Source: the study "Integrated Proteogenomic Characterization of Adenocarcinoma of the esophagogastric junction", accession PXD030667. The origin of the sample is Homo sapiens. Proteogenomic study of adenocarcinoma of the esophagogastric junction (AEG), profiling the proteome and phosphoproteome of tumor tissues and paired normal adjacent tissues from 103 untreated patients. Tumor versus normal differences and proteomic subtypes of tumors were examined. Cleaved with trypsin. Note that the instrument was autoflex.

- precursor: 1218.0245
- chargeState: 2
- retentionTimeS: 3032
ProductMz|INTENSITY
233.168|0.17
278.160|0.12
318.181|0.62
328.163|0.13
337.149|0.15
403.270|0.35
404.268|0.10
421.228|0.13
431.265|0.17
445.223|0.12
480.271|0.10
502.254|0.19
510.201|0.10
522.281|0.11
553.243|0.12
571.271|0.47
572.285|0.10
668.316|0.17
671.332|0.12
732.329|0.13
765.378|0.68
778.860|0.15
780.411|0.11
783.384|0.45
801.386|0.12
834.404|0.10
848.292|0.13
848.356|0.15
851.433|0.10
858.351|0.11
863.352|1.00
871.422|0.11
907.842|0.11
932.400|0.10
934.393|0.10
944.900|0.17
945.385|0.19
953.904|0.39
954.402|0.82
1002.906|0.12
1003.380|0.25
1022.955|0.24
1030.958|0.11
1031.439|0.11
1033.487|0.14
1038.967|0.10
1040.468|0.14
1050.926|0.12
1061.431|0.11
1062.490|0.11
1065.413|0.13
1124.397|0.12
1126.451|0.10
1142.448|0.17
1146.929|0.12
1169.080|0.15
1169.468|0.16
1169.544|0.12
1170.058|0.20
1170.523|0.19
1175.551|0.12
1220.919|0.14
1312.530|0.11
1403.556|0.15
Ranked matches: {"FLGIPDENFEDHSAPPS(ph)PEEK": "99%"}
Mods: phosphorylation on S17 | Calculated mass: 2434.0366 Da | Mass error: -0.9 ppm | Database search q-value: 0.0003 | From protein: Mitogen-activated protein kinase kinase kinase 5 (MAP3K5, Q99683) | Organism: Homo sapiens | Cleavage: one end was not made by the enzyme | Residues the ladder does not order: F1-G3, P5-F9, E10-S13, P15-S17, P18-K21
Explained peaks: {"233.168": "a2", "318.181": "b3", "403.270": "a4", "431.265": "b4", "502.254": "y4", "571.271": "y5-H3PO4", "668.316": "y6-H3PO4", "765.378": "y7-H3PO4", "863.352": "y7", "934.393": "y8", "953.904": "y17-H3PO4^2+", "954.402": "y17-H3PO4^2+ iso1", "1002.906": "y17^2+", "1033.487": "b9", "1038.967": "y19-H3PO4^2+", "1050.926": "y18-NH3^2+", "1175.551": "y11-H3PO4"}